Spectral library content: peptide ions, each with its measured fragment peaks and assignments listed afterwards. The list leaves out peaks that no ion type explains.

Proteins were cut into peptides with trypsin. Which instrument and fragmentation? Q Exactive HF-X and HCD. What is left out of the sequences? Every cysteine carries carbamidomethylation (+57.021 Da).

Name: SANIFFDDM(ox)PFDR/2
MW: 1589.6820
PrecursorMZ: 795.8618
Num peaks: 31
120.083 31 F immonium
131.083 14 a(2)
159.079 22 b(2)
175.121 26 y(1)
186.090 5 internal-AN
200.142 33 internal-NI-28
228.137 14 internal-NI
233.169 5 internal-IF-28
245.129 9 a(3)
261.163 4 internal-IF
273.123 100 b(3)
290.150 5 y(2)
358.214 37 a(4)
375.208 4 internal-NIF
386.209 33 b(4)
420.191 5 y(3)-17
505.286 5 a(5)
516.254 8 b(5)-17
517.250 4 y(4)-17
533.281 8 b(5)
534.278 28 y(4)
617.314 17 y(5)-64
681.311 19 y(5)
847.368 15 y(7)-64
911.367 26 y(7)
994.440 35 y(8)-64
1058.439 48 y(8)
1141.509 53 y(9)-64
1205.508 61 y(9)
1254.591 7 y(10)-64
1318.597 6 y(10)
Estimated probability: 99%

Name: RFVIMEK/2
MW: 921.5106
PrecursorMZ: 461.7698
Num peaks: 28
101.109 4 K immonium
102.057 38 E immonium
104.055 41 M immonium
120.083 9 F immonium
129.104 94 y(1)-18
130.088 79 y(1)-17
147.115 100 y(1)
245.133 5 internal-IM
258.149 58 y(2)-18
261.093 7 internal-ME
276.159 31 y(2)
310.181 9 y(5)^2+
344.203 4 internal-VIM
375.255 8 a(3)
386.227 5 b(3)-17
403.252 32 b(3)
407.202 18 y(3)
452.765 8 parent-18^2+
453.259 12 parent-17^2+
488.342 32 a(4)
499.313 8 b(4)-17
516.337 97 b(4)
619.384 45 a(5)
630.349 8 b(5)-17
647.379 96 b(5)
748.428 59 a(6)
759.398 6 b(6)-17
776.422 83 b(6)
Estimated probability: 99%

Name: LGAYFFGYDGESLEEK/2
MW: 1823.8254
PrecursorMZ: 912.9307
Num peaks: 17
120.083 43 F immonium
129.104 16 y(1)-18
136.078 77 Y immonium
147.115 17 y(1)
171.115 45 b(2)
242.153 87 b(3)
292.133 32 internal-GAY
377.224 58 a(4)
387.194 12 y(3)-18
405.214 26 b(4)
439.203 24 internal-GAYF
524.295 35 a(5)
552.290 17 b(5)
605.325 30 y(5)
791.388 46 y(7)
906.416 34 y(8)
1273.576 100 y(11)
Estimated probability: 99%

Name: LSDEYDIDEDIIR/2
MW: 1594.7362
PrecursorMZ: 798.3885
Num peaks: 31
102.057 7 E immonium
136.078 46 Y immonium
173.131 27 a(2)
175.122 29 y(1)
183.115 6 b(2)-18
201.127 30 b(2)
203.069 14 internal-SD
217.085 11 internal-DE-28
245.080 37 internal-DE
288.207 17 y(2)
293.118 6 internal-EY
298.144 24 b(3)-18
316.155 28 b(3)
332.113 31 internal-SDE
401.293 19 y(3)
408.147 9 internal-DEY
417.204 16 a(4)
427.184 9 b(4)-18
445.199 24 b(4)
495.180 11 internal-SDEY
516.322 16 y(4)
523.176 8 internal-DEYD
645.367 27 y(5)
723.291 11 b(6)
760.394 84 y(6)
873.480 52 y(7)
988.508 100 y(8)
1151.572 71 y(9)
1280.616 17 y(10)
1395.646 28 y(11)
1482.677 15 y(12)
Estimated probability: 99%

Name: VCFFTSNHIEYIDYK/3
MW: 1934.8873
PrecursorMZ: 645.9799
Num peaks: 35
110.073 9 H immonium
120.083 49 F immonium
129.104 33 y(1)-18
130.088 18 y(1)-17
133.045 9 C(cam) immonium
136.078 32 Y immonium
147.115 37 y(1)
232.115 25 a(2)
243.137 10 internal-IE
260.110 61 b(2)
267.153 17 internal-FF-28
280.115 25 internal-CF-28
292.170 10 y(2)-18
295.148 10 internal-FF
308.110 13 internal-CF
310.181 100 y(2)
407.182 7 b(3)
425.208 19 y(3)
455.182 6 internal-CFF
538.293 6 y(4)
641.318 6 y(10)^2+
683.335 5 y(11)-17^2+
691.843 17 y(11)^2+
701.358 11 y(5)
756.374 5 y(12)-18^2+
756.873 6 y(12)-18^2+ isotope
765.377 20 y(12)^2+
830.405 22 y(6)
838.914 24 y(13)^2+
918.930 8 y(14)^2+
919.431 10 y(14)^2+ isotope
943.491 10 y(7)
1080.548 7 y(8)
1281.630 5 y(10)
1382.674 7 y(11)
Estimated probability: 99%

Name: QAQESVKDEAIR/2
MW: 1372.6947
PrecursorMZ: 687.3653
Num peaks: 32
101.072 5 a(1)
172.111 5 a(2)
175.122 11 y(1)
182.095 6 b(2)-18
183.079 3 b(2)-17
200.105 8 b(2)
258.112 3 internal-QE
288.207 2 y(2)
311.139 10 b(3)-17
328.166 6 b(3)
359.245 4 y(3)
439.199 3 b(4)-18
440.184 5 b(4)-17
457.206 2 b(4)
459.265 3 y(8)^2+
488.292 10 y(4)
523.779 3 y(9)^2+
578.811 4 y(10)-18^2+
579.302 9 y(10)-17^2+
587.815 9 y(10)^2+
603.314 8 y(5)
623.332 6 y(11)^2+
626.294 2 b(6)-17
678.360 56 parent-18^2+
678.854 100 parent-17^2+
731.416 15 y(6)
830.476 6 y(7)
868.429 2 b(8)-18
886.434 2 b(8)
917.515 15 y(8)
1046.559 13 y(9)
1174.615 9 y(10)
Estimated probability: 99%